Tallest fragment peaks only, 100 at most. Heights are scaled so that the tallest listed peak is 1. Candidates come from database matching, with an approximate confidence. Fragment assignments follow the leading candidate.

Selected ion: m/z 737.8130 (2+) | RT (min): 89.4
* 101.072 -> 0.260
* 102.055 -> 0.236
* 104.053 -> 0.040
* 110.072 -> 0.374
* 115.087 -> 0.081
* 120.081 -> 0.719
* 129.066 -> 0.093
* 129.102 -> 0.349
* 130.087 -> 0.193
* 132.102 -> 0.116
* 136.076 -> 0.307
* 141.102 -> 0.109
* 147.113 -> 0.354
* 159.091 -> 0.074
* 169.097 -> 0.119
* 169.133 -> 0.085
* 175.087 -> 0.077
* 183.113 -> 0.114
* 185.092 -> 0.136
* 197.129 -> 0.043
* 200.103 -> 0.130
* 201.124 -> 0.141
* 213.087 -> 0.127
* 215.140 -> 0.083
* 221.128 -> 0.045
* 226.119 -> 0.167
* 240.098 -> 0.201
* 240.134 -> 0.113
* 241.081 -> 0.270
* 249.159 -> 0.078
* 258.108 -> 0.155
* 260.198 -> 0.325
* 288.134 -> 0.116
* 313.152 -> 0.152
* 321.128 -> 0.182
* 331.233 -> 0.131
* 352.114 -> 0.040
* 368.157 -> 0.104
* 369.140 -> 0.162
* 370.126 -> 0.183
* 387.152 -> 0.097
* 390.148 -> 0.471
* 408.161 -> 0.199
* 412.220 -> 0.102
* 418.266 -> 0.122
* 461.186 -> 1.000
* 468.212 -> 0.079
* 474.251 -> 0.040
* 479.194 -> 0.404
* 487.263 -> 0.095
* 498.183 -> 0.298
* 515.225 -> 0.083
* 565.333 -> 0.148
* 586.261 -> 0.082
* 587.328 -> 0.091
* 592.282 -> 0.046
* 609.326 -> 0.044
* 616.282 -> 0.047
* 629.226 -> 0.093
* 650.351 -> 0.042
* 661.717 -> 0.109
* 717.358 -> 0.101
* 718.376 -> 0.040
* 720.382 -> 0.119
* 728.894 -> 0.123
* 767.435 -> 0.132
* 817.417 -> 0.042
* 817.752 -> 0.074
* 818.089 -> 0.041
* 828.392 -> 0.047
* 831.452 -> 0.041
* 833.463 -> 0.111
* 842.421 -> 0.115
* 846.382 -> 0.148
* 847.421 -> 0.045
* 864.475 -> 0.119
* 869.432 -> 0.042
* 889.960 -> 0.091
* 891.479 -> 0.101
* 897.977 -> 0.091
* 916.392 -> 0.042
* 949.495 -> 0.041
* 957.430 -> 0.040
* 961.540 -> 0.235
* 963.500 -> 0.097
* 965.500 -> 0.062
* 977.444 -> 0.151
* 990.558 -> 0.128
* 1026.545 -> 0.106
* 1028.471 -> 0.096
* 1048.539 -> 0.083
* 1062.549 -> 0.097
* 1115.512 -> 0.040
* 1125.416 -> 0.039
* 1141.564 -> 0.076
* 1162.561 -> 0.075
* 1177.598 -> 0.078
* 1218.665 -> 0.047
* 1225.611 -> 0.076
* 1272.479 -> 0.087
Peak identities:
immonium Q	101.072
immonium E	102.055
immonium M	104.053
immonium H	110.072
immonium F	120.081
y1	132.102
a2	213.087
b2	241.081
b3-18	352.114
TEH internal	368.157
EEQ-18 internal	369.140
b3	370.126
EEQ internal	387.152
y4	487.263
b4	498.183
TEHF internal	515.225
b5	629.226
y6	717.358
y7-18	828.392
y8	977.444
b9	1125.416
b10	1272.479
Candidate sequences: {"[-17.0265]-QEEQMETEHFAL": "99%"}
Modifications: cyclisation to pyroglutamate on the N-terminus; Calculated monoisotopic mass: 1473.6082 Da; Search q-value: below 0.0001; Precursor neutral mass: 1473.611 Da

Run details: Material from Mus musculus was analysed. Sample details: strain: C57BL/10J; extract: SDS lysate, MED FASP LysC and trypsin digest. Digestion: trypsin. Run on Q Exactive HF, fragmented with HCD.